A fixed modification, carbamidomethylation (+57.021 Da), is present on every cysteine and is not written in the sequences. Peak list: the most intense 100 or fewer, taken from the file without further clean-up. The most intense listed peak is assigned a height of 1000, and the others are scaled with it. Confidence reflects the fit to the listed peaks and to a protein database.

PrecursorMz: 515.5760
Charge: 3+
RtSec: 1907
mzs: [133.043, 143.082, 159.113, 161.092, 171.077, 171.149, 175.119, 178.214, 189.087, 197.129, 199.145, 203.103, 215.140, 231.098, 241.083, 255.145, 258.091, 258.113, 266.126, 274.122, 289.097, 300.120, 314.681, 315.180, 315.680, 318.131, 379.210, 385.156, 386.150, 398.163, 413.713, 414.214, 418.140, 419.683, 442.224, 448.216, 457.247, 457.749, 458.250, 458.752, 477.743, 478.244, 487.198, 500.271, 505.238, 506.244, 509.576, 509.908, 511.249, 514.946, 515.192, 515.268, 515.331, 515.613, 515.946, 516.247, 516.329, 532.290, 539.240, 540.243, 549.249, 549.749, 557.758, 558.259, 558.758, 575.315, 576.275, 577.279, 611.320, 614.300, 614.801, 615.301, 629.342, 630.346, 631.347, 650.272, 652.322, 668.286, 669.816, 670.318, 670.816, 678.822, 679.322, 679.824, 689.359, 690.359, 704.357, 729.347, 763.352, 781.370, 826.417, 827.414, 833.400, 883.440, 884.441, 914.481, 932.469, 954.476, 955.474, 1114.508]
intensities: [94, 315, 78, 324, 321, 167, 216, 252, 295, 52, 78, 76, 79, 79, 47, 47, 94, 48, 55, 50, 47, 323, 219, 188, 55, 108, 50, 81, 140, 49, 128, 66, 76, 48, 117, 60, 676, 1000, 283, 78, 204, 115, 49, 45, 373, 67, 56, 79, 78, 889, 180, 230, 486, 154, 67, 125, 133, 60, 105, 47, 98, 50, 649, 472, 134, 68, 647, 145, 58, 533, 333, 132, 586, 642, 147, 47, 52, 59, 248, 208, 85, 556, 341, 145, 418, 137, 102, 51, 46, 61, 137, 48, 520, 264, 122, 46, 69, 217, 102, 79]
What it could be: {"STELCAGHLAGGTDR": "99%"}
PTMs: only the fixed ones
Calculated mass: 1543.7049 Da
Bond coverage: 12 of 14
Source protein: Apolipoprotein(a) (LPA, P14417)
Position in protein: 1351-1365
Protein's organism: Macaca mulatta
Order not fixed by the main ion series: G12-D14
Interpreted peaks: 557.758: y11²⁺, 576.275: y6, 678.822: y13²⁺, 614.300: y12²⁺, 558.259: y11²⁺ M+1, 689.359: y7, 505.238: y5, 679.322: y13²⁺ M+1, 614.801: y12²⁺ M+1, 161.092: a2, 300.120: b3-H2O, 171.077: b2-H2O, 189.087: b2, 883.440: y9, 669.816: y13-H2O²⁺, 954.476: y10, 175.119: y1, 670.318: y13-H2O²⁺ M+1, 477.743: y10²⁺, 577.279: y6 M+1, 679.824: y13²⁺ M+2, 826.417: y8, 690.359: y7 M+1, 558.758: y11²⁺ M+2, 615.301: y12²⁺ M+2, 413.713: y8²⁺, 884.441: y9 M+1, 442.224: y9²⁺, 478.244: y10²⁺ M+1, 318.131: b3, 955.474: y10 M+1, 133.043: Imm-C(cam), 670.816: y13-H2O²⁺ M+2, 1114.508: y11, 509.908: p-H2O³⁺ M+1, 231.098: int TE, 203.103: int TE-CO, 506.244: y5 M+1, 414.214: y8²⁺ M+1, 448.216: y4, 509.576: p-H2O³⁺, 266.126: int AGH, 729.347: y14²⁺, 274.122: int LC, 379.210: int AGHL, 419.683: b8-H2O²⁺, 827.414: y8 M+1, 289.097: int CAG

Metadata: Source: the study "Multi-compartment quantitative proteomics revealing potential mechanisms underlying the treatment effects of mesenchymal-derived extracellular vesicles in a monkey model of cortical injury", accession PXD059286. The sample derives from Macaca mulatta. Sample details: material: depleted plasma; health: cortical injury of primary motor cortex; time: 14 days after injury (before second infusion). Enzymatic digestion was performed using trypsin. Peptides were fragmented with HCD and the spectra were recorded on Orbitrap Fusion Lumos.